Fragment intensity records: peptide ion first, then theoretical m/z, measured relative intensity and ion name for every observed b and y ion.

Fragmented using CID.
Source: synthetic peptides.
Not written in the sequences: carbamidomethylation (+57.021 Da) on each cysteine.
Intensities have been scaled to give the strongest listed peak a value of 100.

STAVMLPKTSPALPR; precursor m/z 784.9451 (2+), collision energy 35
<peaks>
(260.124 1.0) [b3+]
(272.172 2.0) [y2+]
(359.193 4.0) [b4+]
(414.736 2.0) [b8++]
(435.264 1.0) [y8++]
(483.790 4.0) [y9++]
(490.233 6.0) [b5+]
(540.332 5.0) [y10++]
(553.346 6.0) [y5+]
(557.302 2.0) [b11++]
(603.317 5.0) [b6+]
(605.852 7.0) [y11++]
(640.378 6.0) [y6+]
(655.387 4.0) [y12++]
(690.905 2.0) [y13++]
(700.370 2.0) [b7+]
(741.425 11.0) [y7+]
(869.520 2.0) [y8+]
(929.512 3.0) [b9+]
(966.573 100.0) [y9+]
(1016.544 3.0) [b10+]
(1079.657 12.0) [y10+]
(1210.698 11.0) [y11+]
(1297.718 2.0) [b13+]
</peaks>

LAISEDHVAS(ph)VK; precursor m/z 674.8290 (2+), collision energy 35
<peaks>
(246.181 16.0) [y2+]
(298.213 16.0) [b3+]
(383.690 4.0) [b7++]
(385.245 7.0) [b4+]
(413.180 19.0) [y3+]
(418.189 4.0) [y7++]
(433.224 9.0) [b8++]
(468.743 20.0) [b9++]
(484.217 14.0) [y4+]
(514.287 11.0) [b5+]
(526.226 31.0) [y9++]
(552.242 9.0) [b10++]
(582.768 85.0) [y10++]
(583.285 14.0) [y5+]
(601.776 16.0) [b11++]
(618.287 100.0) [y11++]
(629.314 19.0) [b6+]
(720.344 18.0) [y6+]
(766.373 13.0) [b7+]
(835.371 20.0) [y7+]
(865.441 26.0) [b8+]
(936.479 27.0) [b9+]
(964.414 5.0) [y8+]
(1051.446 27.0) [y9+]
(1103.477 1.0) [b10+]
(1164.530 7.0) [y10+]
(1202.545 5.0) [b11+]
</peaks>

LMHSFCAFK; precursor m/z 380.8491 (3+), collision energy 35
<peaks>
(147.113 2.0) [y1+]
(235.115 2.0) [b4++]
(263.128 4.0) [y4++]
(308.649 3.0) [b5++]
(336.662 2.0) [y5++]
(365.218 21.0) [y3+]
(388.665 2.0) [b6++]
(424.183 1.0) [b7++]
(448.708 11.0) [y7++]
(469.223 1.0) [b4+]
(497.717 1.0) [b8++]
(514.228 100.0) [y8++]
(525.249 16.0) [y4+]
(616.291 2.0) [b5+]
(672.317 2.0) [y5+]
(759.349 5.0) [y6+]
(847.359 2.0) [b7+]
</peaks>

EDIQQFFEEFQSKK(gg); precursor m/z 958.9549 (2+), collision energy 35
<peaks>
(358.161 1.0) [b3+]
(389.251 4.0) [y2+]
(476.283 10.0) [y3+]
(486.219 19.0) [b4+]
(505.251 1.0) [y7++]
(578.785 1.0) [y8++]
(604.341 5.0) [y4+]
(614.278 8.0) [b5+]
(652.320 3.0) [y9++]
(716.349 4.0) [y10++]
(751.410 17.0) [y5+]
(761.346 9.0) [b6+]
(780.378 6.0) [y11++]
(828.881 100.0) [b13++]
(836.920 15.0) [y12++]
(880.452 28.0) [y6+]
(894.434 11.0) [y13++]
(908.415 7.0) [b7+]
(1009.495 19.0) [y7+]
(1037.457 5.0) [b8+]
(1156.563 26.0) [y8+]
(1166.500 5.0) [b9+]
(1303.632 21.0) [y9+]
(1313.568 5.0) [b10+]
(1431.690 11.0) [y10+]
(1441.627 4.0) [b11+]
(1528.659 2.0) [b12+]
(1559.749 2.0) [y11+]
(1656.754 4.0) [b13+]
(1672.833 2.0) [y12+]
</peaks>

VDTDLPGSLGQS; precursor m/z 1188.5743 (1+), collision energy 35
<peaks>
(645.320 100.0) [y7+]
(698.336 2.0) [b7+]
(758.404 12.0) [y8+]
(785.368 8.0) [b8+]
(873.431 2.0) [y9+]
(898.452 38.0) [b9+]
(955.473 9.0) [b10+]
(974.479 5.0) [y10+]
(1083.532 46.0) [b11+]
</peaks>

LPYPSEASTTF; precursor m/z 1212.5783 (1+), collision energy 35
<peaks>
(374.207 1.0) [b3+]
(471.260 2.0) [b4+]
(526.251 2.0) [y5+]
(558.292 4.0) [b5+]
(655.293 2.0) [y6+]
(687.335 17.0) [b6+]
(742.325 1.0) [y7+]
(758.372 20.0) [b7+]
(839.378 100.0) [y8+]
(845.404 8.0) [b8+]
(946.452 11.0) [b9+]
(1002.441 34.0) [y9+]
(1047.499 13.0) [b10+]
(1099.494 17.0) [y10+]
</peaks>

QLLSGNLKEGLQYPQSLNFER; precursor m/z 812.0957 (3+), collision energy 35
<peaks>
(242.150 1.0) [b2+]
(355.234 4.0) [b3+]
(451.230 3.0) [y3+]
(495.754 31.0) [y8++]
(520.790 1.0) [b10++]
(565.273 10.0) [y4+]
(577.332 30.0) [b11++]
(641.362 6.0) [b12++]
(678.357 6.0) [y5+]
(722.893 14.0) [b13++]
(726.414 4.0) [b7+]
(765.389 15.0) [y6+]
(771.420 2.0) [b14++]
(790.889 4.0) [y13++]
(835.449 2.0) [b15++]
(854.509 1.0) [b8+]
(854.936 11.0) [y14++]
(893.448 7.0) [y7+]
(911.478 6.0) [y15++]
(935.507 2.0) [b17++]
(968.500 6.0) [y16++]
(983.552 3.0) [b9+]
(990.500 100.0) [y8+]
(992.529 10.0) [b18++]
(997.010 21.0) [y17++]
(1040.573 50.0) [b10+]
(1097.069 67.0) [y19++]
(1130.584 1.0) [b20++]
(1153.658 25.0) [b11+]
(1281.716 8.0) [b12+]
(1444.779 5.0) [b13+]
(1451.728 1.0) [y12+]
</peaks>

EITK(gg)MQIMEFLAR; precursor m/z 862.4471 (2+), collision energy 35
<peaks>
(246.156 4.0) [y2+]
(344.182 9.0) [b3+]
(359.240 18.0) [y3+]
(383.699 3.0) [y6++]
(423.213 2.0) [b6++]
(479.755 1.0) [b7++]
(506.309 48.0) [y4+]
(569.791 4.0) [y9++]
(586.320 12.0) [b4+]
(635.351 49.0) [y5+]
(683.331 2.0) [b10++]
(690.860 23.0) [y10++]
(717.360 17.0) [b5+]
(739.873 2.0) [b11++]
(741.384 75.0) [y11++]
(766.392 100.0) [y6+]
(775.391 2.0) [b12++]
(797.926 14.0) [y12++]
(845.419 59.0) [b6+]
(879.476 42.0) [y7+]
(958.503 25.0) [b7+]
(1007.534 69.0) [y8+]
(1089.543 13.0) [b8+]
(1138.575 78.0) [y9+]
(1218.586 17.0) [b9+]
(1365.654 9.0) [b10+]
(1380.713 5.0) [y10+]
(1478.738 8.0) [b11+]
(1481.760 4.0) [y11+]
(1549.775 6.0) [b12+]
</peaks>

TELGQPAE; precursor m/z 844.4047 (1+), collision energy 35
<peaks>
(316.150 36.0) [y3+]
(344.182 10.0) [b3+]
(401.203 4.0) [b4+]
(444.209 4.0) [y4+]
(501.230 15.0) [y5+]
(529.262 100.0) [b5+]
(614.314 34.0) [y6+]
(626.314 4.0) [b6+]
(697.352 32.0) [b7+]
</peaks>